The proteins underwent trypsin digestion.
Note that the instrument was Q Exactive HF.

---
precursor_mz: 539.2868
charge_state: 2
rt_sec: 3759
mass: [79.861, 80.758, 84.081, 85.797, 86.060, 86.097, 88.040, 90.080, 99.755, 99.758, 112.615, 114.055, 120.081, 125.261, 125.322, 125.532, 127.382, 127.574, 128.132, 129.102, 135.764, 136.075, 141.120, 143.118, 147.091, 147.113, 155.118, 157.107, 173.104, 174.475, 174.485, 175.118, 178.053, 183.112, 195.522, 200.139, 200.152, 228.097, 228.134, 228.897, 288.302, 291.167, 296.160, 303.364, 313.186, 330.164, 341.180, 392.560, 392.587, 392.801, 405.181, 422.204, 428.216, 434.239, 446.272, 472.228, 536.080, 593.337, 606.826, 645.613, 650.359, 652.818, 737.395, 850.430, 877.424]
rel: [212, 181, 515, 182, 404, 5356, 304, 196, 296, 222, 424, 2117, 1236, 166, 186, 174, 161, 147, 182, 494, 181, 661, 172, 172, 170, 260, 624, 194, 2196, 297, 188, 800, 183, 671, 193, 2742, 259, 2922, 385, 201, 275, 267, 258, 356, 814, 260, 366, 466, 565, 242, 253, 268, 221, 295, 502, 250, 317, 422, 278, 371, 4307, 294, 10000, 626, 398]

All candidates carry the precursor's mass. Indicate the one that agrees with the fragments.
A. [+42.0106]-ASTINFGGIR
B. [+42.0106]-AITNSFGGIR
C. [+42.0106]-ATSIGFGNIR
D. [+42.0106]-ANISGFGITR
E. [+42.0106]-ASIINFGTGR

[+42.0106]-ANISGFGITR, listed as D.

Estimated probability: 0.99
Annotated peaks:
a1: 86.060
L/I immonium: 86.097
b1: 114.055
F immonium: 120.081
y1-H2O: 157.107
y1: 175.118
NI-CO internal: 200.139
b2: 228.097
NI internal: 228.134
a3: 313.186
b3: 341.180
b4: 428.216
y4: 446.272
y5: 593.337
y6: 650.359
y7: 737.395